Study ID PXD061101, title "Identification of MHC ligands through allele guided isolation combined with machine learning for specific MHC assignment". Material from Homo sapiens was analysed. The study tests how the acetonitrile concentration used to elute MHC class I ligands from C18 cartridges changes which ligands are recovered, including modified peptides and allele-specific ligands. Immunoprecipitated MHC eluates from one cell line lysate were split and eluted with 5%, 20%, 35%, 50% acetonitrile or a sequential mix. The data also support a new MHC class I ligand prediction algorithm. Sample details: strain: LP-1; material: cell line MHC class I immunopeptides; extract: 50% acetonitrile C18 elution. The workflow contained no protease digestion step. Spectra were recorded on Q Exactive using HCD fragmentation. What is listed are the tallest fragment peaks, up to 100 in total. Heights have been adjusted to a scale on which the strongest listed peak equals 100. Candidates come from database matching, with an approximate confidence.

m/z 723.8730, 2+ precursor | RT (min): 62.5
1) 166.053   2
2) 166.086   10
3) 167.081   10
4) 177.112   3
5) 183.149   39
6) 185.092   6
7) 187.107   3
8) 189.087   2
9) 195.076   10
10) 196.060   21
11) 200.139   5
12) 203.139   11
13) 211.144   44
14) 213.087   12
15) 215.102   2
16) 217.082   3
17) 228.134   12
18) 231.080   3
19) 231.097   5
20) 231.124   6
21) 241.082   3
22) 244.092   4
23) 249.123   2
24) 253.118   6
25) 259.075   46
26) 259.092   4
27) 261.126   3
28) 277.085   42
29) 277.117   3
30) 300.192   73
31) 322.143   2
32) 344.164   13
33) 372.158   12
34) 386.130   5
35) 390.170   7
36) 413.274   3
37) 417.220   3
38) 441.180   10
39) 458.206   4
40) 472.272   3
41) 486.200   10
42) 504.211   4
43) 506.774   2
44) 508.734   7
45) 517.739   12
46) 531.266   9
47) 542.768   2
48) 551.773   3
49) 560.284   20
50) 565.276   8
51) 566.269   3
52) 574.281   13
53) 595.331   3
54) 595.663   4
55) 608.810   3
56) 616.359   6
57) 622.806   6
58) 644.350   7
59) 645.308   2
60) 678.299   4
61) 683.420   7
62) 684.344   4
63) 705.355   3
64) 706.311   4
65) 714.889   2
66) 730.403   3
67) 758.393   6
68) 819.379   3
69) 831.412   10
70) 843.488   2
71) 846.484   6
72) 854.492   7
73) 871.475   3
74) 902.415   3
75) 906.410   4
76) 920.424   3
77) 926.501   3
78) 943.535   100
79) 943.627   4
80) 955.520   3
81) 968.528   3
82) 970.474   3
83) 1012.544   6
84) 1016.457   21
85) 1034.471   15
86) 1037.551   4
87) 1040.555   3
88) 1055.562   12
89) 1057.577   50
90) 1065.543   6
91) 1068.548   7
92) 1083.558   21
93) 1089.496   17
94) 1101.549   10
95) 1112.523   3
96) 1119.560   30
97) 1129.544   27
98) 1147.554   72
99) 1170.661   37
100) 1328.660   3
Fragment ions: int(LP-CO) = 183.149; int(IN-CO) = 200.139; y2 = 203.139; int(LP) = 211.144; b2-CH4SO = 213.087; int(IN) = 228.134; b2-H2O = 259.075; int(M(+15.99)I) = 261.126; b2 = 277.085; y3 = 300.192; b3-H2O = 372.158; b3 = 390.170; y4 = 413.274; y8++ = 472.272; b4-H2O = 486.200; b4 = 504.211; b8-H2O++ = 508.734; b8++ = 517.739; int(NPYR) = 531.266; b9-H2O++ = 565.276; b9++ = 574.281; b10++ = 622.806; int(PYRNL) = 644.350; y6 = 683.420; y7 = 846.484; b7-H2O = 902.415; b7 = 920.424; y8-NH3 = 926.501; y8 = 943.535; b8-CH4SO = 970.474; b8-H2O = 1016.457; b8 = 1034.471; y9-NH3 = 1040.555; y9 = 1057.577; b9-CH4SO = 1083.558; a9 = 1119.560; b9-H2O = 1129.544; b9 = 1147.554; y10 = 1170.661
Interpretation: EM(+15.99)INPYRNLPLA
Probability: 0.99
Modifications: oxidation on M2 | Formula: C64H103N17O19S | Share of listed intensity explained: 71% | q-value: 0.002 | Protein: Large neutral amino acids transporter small subunit 1 (SLC7A5, Q01650) | Protein positions: 266-277 | Species: Homo sapiens | Order not fixed by the main ion series: E1-M2, L11-A12